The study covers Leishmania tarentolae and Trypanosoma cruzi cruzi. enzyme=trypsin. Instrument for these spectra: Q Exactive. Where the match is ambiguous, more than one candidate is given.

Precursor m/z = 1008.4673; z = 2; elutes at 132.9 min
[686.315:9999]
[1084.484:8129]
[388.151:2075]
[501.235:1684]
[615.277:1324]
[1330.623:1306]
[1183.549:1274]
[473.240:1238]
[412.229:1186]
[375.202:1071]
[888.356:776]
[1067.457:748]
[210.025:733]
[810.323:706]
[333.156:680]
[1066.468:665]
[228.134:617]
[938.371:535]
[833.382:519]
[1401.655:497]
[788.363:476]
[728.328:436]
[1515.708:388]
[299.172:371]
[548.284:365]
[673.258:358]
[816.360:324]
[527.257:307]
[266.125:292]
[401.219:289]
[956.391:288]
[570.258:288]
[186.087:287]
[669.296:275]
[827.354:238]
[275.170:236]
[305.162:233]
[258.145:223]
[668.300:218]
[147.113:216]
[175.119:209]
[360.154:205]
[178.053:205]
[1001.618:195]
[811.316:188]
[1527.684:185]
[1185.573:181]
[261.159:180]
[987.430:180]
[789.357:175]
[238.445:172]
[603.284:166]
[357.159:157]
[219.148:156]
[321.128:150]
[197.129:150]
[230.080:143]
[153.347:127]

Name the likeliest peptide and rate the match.
(pyro)-QEFLNAFVPVC(cam)SNDHQK
How sure: almost certain
Next best: none close

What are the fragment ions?
147.113: y1+
186.087: internal-NA
197.129: internal-VP
228.134: internal-LN
258.145: y2-NH3+
261.159: internal-FL
266.125: internal-HQ
275.170: y2+
299.172: internal-LNA
333.156: internal-NAF
357.159: internal-PVC(cam)
360.154: a3+
375.202: internal-FLN
388.151: b3+
412.229: y3+
473.240: a4+
501.235: b4+
527.257: y4+
615.277: b5+
668.300: b6-H2O+
673.258: internal-PVC(cam)SND
686.315: b6+
728.328: y6+
816.360: b7-NH3+
833.382: b7+
888.356: y7+
987.430: y8+
1066.468: y9-H2O+
1067.457: y9-NH3+
1084.484: y9+
1183.549: y10+
1330.623: y11+
1401.655: y12+
1515.708: y13+